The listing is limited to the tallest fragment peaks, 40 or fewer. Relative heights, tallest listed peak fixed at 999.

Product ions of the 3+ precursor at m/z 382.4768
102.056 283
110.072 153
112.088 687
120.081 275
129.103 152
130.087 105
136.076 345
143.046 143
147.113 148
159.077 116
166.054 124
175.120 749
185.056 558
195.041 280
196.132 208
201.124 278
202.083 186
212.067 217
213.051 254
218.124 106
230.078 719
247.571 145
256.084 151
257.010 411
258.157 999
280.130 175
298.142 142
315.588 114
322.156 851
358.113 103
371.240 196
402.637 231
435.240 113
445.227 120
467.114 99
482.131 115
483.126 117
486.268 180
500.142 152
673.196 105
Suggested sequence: DNLAEDIM[+15.9949]R plus an iron(III) ion in place of three protons (+52.911 Da), site not determined
Conf.: probable
Source protein: Vimentin (VIM, P08670) | Position in protein: 176-184 | Observed mass: 1144.409 Da
Identified fragments: Imm-R-NH3 (112.088); y(1) (175.120); a(2) (202.083); b(2)-H2O (212.067); b(2)-NH3 (213.051); y(3)²⁺ (218.124); b(2) (230.078); y(2)-CH4SO (258.157); y(2) (322.156); y(3)-CH4SO (371.240); y(3) (435.240); y(4)-CH4SO (486.268)

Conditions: The sample material stems from Homo sapiens. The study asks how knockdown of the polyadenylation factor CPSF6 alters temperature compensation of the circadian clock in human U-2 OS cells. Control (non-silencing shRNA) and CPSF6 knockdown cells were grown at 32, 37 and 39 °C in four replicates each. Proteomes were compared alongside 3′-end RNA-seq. Experimental condition: strain: U-2 OS; material: cells. Digest: trypsin. Note that the data were acquired on Q Exactive HF with HCD fragmentation.